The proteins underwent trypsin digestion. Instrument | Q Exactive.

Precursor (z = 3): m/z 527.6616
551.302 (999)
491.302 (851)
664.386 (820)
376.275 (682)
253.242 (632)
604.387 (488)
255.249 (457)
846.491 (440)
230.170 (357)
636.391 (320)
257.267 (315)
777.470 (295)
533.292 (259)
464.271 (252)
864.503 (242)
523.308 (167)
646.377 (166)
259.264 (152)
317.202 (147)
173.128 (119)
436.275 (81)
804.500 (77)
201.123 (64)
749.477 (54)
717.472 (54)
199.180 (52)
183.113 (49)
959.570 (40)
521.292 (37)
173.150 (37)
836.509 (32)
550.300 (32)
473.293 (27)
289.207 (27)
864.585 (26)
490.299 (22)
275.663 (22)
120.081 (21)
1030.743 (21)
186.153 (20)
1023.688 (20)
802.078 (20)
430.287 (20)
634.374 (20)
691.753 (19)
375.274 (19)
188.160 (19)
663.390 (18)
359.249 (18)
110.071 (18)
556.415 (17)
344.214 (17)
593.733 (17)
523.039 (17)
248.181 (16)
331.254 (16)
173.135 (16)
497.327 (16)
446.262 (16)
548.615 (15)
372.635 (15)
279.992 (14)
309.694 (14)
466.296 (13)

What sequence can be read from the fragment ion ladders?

A neutral mass of 1579.963 Da follows from the precursor at m/z 527.6616 with charge 3+.

y ladder from the C-terminus, baseline water + proton = 19.018:
y1 376.275: +357.257 = K(+229.16)
y2 491.302: +115.027 = D
y3 604.387: +113.085 = L/I
y4 717.472: +113.085 = L/I
y5 804.500: +87.028 = S
Subtracting the last y ion from MH+: 776.47 = a stretch that the mass alone does not identify

b series from the N-terminal end, starting value H+ (1.007):
b1 317.202: +316.195 = S with the terminal +229.16
b2 464.271: +147.069 = F
b3 551.302: +87.031 = S
b4 664.386: +113.084 = L/I
b5 777.470: +113.084 = L/I
b6 864.503: +87.033 = S

Answer: the peptide is (tmt)-SFSLLSLIDK(tmt), with calculated mass 1579.959 Da. The mass differences alone cannot distinguish L from I.

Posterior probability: 99%
Assignments:
  551.302 b3+
  491.302 y2+
  664.386 b4+
  376.275 y1+
  604.387 y3+
  846.491 b6-H2O+
  230.170 whole tag
  636.391 a4+
  777.470 b5+
  533.292 b3-H2O+
  464.271 b2+
  864.503 b6+
  523.308 a3+
  646.377 b4-H2O+
  317.202 b1+
  173.128 int SL-CO
  436.275 a2+
  804.500 y5+
  201.123 int SL
  749.477 a5+
  717.472 y4+
  183.113 int SL-H2O
  959.570 b7-H2O+
  836.509 a6+
  473.293 y2-H2O+
  289.207 a1+
  120.081 Imm-F
  359.249 y1-NH3+
  446.262 b2-H2O+